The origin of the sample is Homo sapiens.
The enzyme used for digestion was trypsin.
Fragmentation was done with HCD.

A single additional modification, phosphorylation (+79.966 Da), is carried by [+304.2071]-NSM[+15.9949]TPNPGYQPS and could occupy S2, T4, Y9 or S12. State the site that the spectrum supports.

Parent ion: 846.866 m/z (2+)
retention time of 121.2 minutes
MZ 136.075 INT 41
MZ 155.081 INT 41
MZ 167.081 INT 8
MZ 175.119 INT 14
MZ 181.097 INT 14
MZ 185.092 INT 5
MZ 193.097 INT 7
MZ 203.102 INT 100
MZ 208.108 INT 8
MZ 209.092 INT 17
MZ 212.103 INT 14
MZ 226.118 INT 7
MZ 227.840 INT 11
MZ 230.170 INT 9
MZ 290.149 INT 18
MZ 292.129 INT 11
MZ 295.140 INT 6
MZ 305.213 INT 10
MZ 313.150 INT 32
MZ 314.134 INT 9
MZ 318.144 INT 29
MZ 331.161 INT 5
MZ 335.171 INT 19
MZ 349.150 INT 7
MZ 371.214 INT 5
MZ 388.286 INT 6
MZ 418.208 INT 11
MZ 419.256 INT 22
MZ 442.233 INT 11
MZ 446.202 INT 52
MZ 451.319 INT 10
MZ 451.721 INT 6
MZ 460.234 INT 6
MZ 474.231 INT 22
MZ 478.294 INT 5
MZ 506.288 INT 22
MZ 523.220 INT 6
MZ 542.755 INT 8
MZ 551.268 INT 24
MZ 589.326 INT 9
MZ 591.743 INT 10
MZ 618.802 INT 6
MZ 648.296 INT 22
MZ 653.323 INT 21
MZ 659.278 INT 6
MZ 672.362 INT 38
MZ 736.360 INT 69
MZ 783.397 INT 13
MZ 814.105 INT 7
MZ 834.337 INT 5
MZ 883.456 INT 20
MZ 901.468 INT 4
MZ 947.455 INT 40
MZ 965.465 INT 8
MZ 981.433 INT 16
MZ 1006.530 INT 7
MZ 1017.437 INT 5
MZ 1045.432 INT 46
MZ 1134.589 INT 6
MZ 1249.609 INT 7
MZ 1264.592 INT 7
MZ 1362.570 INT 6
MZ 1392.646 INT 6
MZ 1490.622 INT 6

[+304.2071]-NSM[+15.9949]T[+79.9663]PNPGYQPS, with T4 as the site. The modification must be on T4, not on S2, to fit b_2 at 506.288 and b_3 at 653.323. Ion(s) y_6 at 648.296, b_4 at 834.337 and b_6 at 1045.432: match for T4, no match for Y9. ion(s): y_2 at 203.102, y_6 at 648.296 and b_6 at 1045.432 | fits: T4 | does not fit: S12.

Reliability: near certain, 99%
Explained peaks: 203.102 [y_2 +PS] | 331.161 [y_3 +Q] | 648.296 [y_6 +PGY] | 419.256 [b_1 +[+304.2071]-N] | 506.288 [b_2 +S] | 653.323 [b_3 +M[+15.9949]] | 834.337 [b_4 +T[+79.9663]] | 1045.432 [b_6 +PN] | 1362.570 [b_9 +PGY] | 1490.622 [b_10 +Q] | 185.092 [y_2-H2O] | 313.150 [y_3-H2O] | 314.134 [y_3-NH3] | 589.326 [b_3-CH4SO] | 736.360 [b_4-H3PO4] | 947.455 [b_6-H3PO4] | 981.433 [b_6-CH4SO] | 1264.592 [b_9-H3PO4] | 1392.646 [b_10-H3PO4] | 478.294 [a_2] | 1017.437 [a_6] | 155.081 [internal PG] | 212.103 [internal PN] | 226.118 [internal QP] | 292.129 [internal YQ] | 318.144 [internal PGY] | 349.150 [internal GYQ] | 446.202 [internal PGYQ] | 136.075 [immonium Y] | 305.213 [whole tag]